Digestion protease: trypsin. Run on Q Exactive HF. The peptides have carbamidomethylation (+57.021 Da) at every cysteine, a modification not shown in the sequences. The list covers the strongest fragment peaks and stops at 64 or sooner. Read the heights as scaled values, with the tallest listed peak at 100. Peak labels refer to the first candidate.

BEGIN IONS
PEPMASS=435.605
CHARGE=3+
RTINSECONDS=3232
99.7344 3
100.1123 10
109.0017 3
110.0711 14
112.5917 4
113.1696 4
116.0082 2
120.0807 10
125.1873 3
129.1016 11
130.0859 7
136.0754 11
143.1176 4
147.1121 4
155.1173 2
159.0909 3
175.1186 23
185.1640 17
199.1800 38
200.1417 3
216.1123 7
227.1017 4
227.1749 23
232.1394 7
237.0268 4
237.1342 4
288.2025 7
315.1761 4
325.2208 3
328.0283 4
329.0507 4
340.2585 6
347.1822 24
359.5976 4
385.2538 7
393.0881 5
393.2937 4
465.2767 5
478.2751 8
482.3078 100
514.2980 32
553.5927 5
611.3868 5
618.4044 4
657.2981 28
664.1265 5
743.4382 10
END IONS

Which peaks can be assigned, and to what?
175.1186 -> y1; 288.2025 -> y2; 385.2538 -> y3; 482.3078 -> y4; 227.1749 -> b2; 340.2585 -> b3; 465.2767 -> y4-NH3; 199.1800 -> a2

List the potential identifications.
  LIIIANNAPPLR: 99%

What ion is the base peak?
The identity of the m/z 482.3078 peak is y4: the last 4 residues (PPLR), charge 1+.

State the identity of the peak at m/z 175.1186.
The m/z 175.1186 peak is y1, meaning the last residue (R), charge 1+.

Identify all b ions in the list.
b2 and b3.